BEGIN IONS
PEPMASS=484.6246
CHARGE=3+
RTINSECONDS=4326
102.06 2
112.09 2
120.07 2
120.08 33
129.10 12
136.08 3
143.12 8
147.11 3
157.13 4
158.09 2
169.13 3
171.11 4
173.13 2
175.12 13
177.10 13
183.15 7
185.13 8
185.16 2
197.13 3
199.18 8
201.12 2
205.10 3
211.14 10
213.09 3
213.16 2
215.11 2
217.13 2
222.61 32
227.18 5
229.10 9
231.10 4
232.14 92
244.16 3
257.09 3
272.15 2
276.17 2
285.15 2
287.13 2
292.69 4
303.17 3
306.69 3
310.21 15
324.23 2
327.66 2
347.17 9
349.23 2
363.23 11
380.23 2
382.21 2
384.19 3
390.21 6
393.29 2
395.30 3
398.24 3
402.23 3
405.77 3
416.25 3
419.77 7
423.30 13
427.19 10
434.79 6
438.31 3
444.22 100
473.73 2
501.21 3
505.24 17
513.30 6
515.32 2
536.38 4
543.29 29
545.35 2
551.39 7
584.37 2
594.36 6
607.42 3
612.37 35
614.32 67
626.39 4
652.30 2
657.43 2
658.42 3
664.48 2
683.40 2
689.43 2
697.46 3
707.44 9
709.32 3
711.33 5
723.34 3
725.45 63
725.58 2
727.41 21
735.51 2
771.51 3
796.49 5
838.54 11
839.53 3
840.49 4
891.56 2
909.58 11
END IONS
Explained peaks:
- y1 +R, 175.12
- y2 +G, 232.14
- y3 +D, 347.17
- y4 +P, 444.22
- y4^2+, 222.61
- y5 +V, 543.29
- y5^2+, 272.15
- y6 +A, 614.32
- y7 +I, 727.41
- y8 +L, 840.49
- b3 +SSK, 303.17
- b5 +PI, 513.30
- b6 +V, 612.37
- b6^2+, 306.69
- b7 +L, 725.45
- b7^2+, 363.23
- b8 +I, 838.54
- b8^2+, 419.77
- b9 +A, 909.58
- y1-NH3, 158.09
- y2-NH3, 215.11
- y4-NH3, 427.19
- b3-H2O, 285.15
- b6-H2O, 594.36
- b7-H2O, 707.44
- b9-H2O, 891.56
- a7, 697.46
- int(AV-CO), 143.12
- int(IA-CO), 157.13
- int(VP-CO), 169.13
- int(AV), 171.11
- int(PI-CO), 183.15
- int(IA), 185.13
- int(IV-CO), 185.16
- int(VP), 197.13
- int(LI-CO), 199.18
- int(PI), 211.14
- int(PD), 213.09
- int(IV), 213.16
- int(LI), 227.18
- int(PIV), 310.21
- int(PIVL), 423.30
- int(KPIV), 438.31
- int(PIVLI), 536.38
- int(PIVLIA), 607.42
- imm R-NH3, 112.09
Putative peptide: SSKPIVLIAVPDGR
Confidence in the match: 99%
PTMs: none; Formula: C65H114N18O19; Monoisotopic mass: 1450.8508 Da; Error: +0.8 ppm; Matched intensity: 75%; Cleavages seen: 10 of 13; Protein: glutamate--tRNA ligase (AXG93_3217s1490, A0A176VXX8); Residues: 703-716; Protein's organism: Marchantia polymorpha

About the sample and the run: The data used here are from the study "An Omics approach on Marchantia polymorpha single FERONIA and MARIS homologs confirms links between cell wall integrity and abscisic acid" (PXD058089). Biological source: Marchantia polymorpha. Sample details: run type: fraction series; material: thallus with rhizoids; pooled conditions: Tak-1, Tak-2, Mpfer-1, Mpmri-1; extract: strong cation exchange fractionation; fraction: SCX fraction 7. Proteins were proteolysed with trypsin. For these measurements the instrument was Q Exactive Plus and fragmentation was done by HCD.